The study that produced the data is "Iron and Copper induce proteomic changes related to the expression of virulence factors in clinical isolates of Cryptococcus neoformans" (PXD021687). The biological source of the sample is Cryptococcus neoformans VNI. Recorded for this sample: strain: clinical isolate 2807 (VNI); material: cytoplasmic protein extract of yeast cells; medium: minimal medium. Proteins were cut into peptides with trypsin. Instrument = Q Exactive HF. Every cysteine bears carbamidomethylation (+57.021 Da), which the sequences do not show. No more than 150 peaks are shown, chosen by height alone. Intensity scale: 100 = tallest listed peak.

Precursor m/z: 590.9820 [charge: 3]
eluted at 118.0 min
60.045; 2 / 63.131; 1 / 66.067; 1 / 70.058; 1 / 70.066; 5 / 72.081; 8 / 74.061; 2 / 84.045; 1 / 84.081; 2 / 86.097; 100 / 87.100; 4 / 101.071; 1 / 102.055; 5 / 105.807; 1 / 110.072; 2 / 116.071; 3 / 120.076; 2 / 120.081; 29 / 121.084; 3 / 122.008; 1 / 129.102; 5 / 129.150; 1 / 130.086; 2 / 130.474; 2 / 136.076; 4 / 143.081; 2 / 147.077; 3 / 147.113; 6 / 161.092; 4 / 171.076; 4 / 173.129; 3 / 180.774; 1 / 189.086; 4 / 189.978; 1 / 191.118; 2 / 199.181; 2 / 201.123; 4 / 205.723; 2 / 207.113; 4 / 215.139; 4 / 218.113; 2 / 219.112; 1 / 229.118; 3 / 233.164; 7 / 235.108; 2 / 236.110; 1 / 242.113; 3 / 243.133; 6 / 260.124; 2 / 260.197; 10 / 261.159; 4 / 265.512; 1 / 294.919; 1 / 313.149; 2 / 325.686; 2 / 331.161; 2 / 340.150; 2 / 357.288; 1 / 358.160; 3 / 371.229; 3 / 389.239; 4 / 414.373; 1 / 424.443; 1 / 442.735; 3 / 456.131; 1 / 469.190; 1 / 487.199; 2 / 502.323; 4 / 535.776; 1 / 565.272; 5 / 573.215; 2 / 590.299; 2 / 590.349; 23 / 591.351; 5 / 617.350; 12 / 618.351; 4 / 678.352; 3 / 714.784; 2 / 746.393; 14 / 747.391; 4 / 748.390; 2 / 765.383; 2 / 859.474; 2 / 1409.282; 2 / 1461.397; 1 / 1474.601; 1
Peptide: LDQHALSFLEDIELK
Reliability: 99%
PTMs: none
Calculated monoisotopic mass: 1769.9200 Da
Precursor mass error: +2.4 ppm
Matched intensity: 68%
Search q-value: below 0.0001
Source protein: Template-activating factor I (CNAG_01598, J9VTM3)
Protein's organism: Cryptococcus neoformans
Precursor neutral mass: 1769.924 Da
Ion assignments:
86.097  imm L/I
120.081  imm F
746.393  y6
617.350  y5
260.197  y2
233.164  int. FL-CO
243.133  int. LE
147.113  y1
102.055  imm E
129.102  y1-H2O
565.272  b5
201.123  a2
747.391  y6 isotope
87.100  imm L/I isotope
389.239  y3
261.159  int. FL
502.323  y4
215.139  int. LE-CO
618.351  y5 isotope
207.113  int. SF-CO
229.118  b2
358.160  int. LED
371.229  y3-H2O
678.352  b6
121.084  imm F isotope
859.474  y7
130.086  y1-NH3
60.045  imm S
84.081  imm K-NH3
74.061  y1 2+
235.108  int. SF
765.383  b7
110.072  imm H
340.150  b3-NH3
748.390  y6 2nd isotope
84.045  imm E-H2O
101.071  imm Q